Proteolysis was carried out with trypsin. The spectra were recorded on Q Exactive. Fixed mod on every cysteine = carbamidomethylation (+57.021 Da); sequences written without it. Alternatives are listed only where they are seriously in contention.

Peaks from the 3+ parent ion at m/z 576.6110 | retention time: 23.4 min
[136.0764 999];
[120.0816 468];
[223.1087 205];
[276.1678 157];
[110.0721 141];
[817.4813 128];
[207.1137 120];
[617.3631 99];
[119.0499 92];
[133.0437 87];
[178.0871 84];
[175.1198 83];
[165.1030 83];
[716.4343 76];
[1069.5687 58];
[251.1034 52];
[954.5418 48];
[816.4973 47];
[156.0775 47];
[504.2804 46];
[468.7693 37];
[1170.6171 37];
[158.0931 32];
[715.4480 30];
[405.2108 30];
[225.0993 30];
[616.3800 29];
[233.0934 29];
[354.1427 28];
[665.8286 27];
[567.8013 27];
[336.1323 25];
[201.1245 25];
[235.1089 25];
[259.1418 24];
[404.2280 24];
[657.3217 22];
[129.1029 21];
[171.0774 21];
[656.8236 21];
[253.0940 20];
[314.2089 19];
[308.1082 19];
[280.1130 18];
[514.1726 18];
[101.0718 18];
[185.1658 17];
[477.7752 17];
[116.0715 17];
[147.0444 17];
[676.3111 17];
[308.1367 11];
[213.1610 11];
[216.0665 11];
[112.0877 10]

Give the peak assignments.
110.0721 = imm. H, 112.0877 = imm. R-NH3, 120.0816 = imm. F, 133.0437 = imm. C(cam), 136.0764 = imm. Y, 158.0931 = y1-NH3, 175.1198 = y1, 185.1658 = internal-VL-CO, 201.1245 = internal-TV, 207.1137 = internal-SF-CO, 213.1610 = internal-VL, 223.1087 = a2, 225.0993 = internal-DH-CO, 233.0934 = b2-H2O, 235.1089 = internal-SF, 251.1034 = b2, 253.0940 = internal-DH, 259.1418 = y2-NH3, 276.1678 = y2, 280.1130 = internal-FC-CO, 308.1082 = internal-FC, 314.2089 = internal-TVL, 336.1323 = internal-TDH-H2O, 354.1427 = internal-TDH, 405.2108 = y3, 468.7693 = y8-H2O++, 477.7752 = y8++, 504.2804 = y4, 514.1726 = internal-CTDH, 617.3631 = y5, 656.8236 = y11-H2O++, 657.3217 = y11-H2O++ M+1, 665.8286 = y11++, 716.4343 = y6, 817.4813 = y7, 954.5418 = y8, 1069.5687 = y9, 1170.6171 = y10

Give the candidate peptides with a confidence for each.
YSFCTDHTVLVQ(deam)TR (firm, 98%)

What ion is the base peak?
The annotation at m/z 136.0764 is imm. Y, which stands for the immonium ion of tyrosine.

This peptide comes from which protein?
Fibronectin (FN1, P02751), residues 398 to 411.

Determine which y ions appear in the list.
y1, y2, y3, y4, y5, y6, y7, y8, y9, y10 and y11.